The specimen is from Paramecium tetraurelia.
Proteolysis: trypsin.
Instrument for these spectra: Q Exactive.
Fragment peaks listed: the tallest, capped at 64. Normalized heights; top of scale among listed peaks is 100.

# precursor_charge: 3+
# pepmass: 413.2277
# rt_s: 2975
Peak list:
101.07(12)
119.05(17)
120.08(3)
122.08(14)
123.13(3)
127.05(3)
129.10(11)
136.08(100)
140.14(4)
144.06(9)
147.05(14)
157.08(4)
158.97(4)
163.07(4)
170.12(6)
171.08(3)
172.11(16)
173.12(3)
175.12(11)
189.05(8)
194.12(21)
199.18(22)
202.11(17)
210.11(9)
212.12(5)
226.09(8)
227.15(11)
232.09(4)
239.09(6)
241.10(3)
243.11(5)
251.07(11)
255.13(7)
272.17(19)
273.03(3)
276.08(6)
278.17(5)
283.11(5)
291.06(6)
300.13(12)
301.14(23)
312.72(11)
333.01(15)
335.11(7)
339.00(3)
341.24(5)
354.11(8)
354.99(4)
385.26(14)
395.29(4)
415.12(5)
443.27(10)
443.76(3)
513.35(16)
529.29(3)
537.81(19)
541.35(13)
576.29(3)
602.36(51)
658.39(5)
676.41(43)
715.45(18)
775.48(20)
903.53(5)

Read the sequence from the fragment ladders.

The precursor ion (m/z 413.2277, charge 3+) has a neutral mass of 1236.661 Da.

y series (read from the C-terminus; start 19.018, water plus a proton):
y1 175.12: +156.10 = R
y2 272.17: +97.05 = P
y3 385.26: +113.09 = L/I
y4 513.35: +128.09 = K
y5 676.41: +163.06 = Y
y6 775.48: +99.07 = V
y7 903.53: +128.05 = Q
From the final y ion to the whole peptide (MH+): 334.14 = an unresolved gap

Result: [gap 334.14]QVYKLPR, incomplete where a mass is shown. Read L as L or I.

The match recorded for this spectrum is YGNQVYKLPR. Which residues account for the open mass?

The gap of 334.14 is YGN, calculated 334.128.
Calculated mass 1236.662 Da; observed 1236.661 Da.

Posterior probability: 99%
What each peak is: 175.12 y1+, 272.17 y2+, 385.26 y3+, 513.35 y4+, 676.41 y5+, 775.48 y6+, 903.53 y7+, 537.81 y9++, 443.76 y7-NH3++, 529.29 y9-NH3++, 300.13 int(GNQ), 101.07 imm(Q), 136.08 imm(Y)